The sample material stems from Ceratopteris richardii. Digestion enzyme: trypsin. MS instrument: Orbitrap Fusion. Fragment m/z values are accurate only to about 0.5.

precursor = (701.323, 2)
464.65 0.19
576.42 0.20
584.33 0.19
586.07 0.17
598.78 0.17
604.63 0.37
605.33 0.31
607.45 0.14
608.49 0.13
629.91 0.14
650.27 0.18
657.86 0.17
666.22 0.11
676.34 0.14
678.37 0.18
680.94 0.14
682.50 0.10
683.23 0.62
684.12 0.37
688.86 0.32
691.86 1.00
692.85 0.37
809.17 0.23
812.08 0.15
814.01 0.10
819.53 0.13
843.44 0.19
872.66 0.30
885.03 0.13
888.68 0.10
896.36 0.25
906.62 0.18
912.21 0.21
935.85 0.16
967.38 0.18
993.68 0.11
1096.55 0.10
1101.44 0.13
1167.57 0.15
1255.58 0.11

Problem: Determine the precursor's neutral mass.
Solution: 1400.631 Da, which is the difference m/z − 1.00728 multiplied by 2.

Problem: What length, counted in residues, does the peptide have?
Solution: The peptide is 13 residues long.

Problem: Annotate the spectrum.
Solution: 584.33 y11 2+ | 607.45 y5 | 657.86 y12 2+ | 678.37 y6 | 691.86 precursor-H2O 2+ | 809.17 y7 | 896.36 y8 | 967.38 y9 | 1096.55 y10 | 1167.57 y11 | 1255.58 b12

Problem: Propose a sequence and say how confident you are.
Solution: SFAEASMAM(+15.99)ALEK, 0.98

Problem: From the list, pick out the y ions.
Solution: y5, y6, y7, y8, y9, y10, y11 and y12.